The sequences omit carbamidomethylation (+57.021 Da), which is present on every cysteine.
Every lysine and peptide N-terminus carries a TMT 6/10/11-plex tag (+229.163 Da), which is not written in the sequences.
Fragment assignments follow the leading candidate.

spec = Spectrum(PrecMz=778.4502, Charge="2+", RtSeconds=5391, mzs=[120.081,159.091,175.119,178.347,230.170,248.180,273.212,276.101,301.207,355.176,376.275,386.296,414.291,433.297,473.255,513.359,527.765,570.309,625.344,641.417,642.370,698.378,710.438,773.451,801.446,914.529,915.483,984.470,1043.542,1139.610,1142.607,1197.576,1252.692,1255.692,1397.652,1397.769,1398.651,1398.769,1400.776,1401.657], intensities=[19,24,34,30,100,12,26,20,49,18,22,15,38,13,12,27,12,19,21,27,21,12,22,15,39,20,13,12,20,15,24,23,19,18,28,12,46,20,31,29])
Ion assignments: y1 at 175.119, y5 at 642.370, y7 at 915.483, y8 at 1043.542, y9 at 1142.607, y10 at 1255.692, b1 at 301.207, b2 at 414.291, b3 at 513.359, b4 at 641.417, b5 at 801.446, b6 at 914.529, y5-NH3 at 625.344, a1 at 273.212, a2 at 386.296, a5 at 773.451, internal PAW at 355.176, imm. W at 159.091, whole tag at 230.170
Possible sequences: {"AIVQCIPAWLR": "99%"}
Modifications: only the fixed ones
Molecular formula: C69[13C]4H119N18[15N]O16S
Precursor neutral mass: 1554.886 Da

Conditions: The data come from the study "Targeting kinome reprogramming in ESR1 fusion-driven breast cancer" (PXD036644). Species listed for the study: Homo sapiens and Mus musculus. Sample conditions: material: patient-derived xenograft tumor; clinical group: ER-positive breast cancer; fraction: 04. The proteins had been digested by trypsin. Instrument: LTQ Orbitrap; fragmentation: HCD.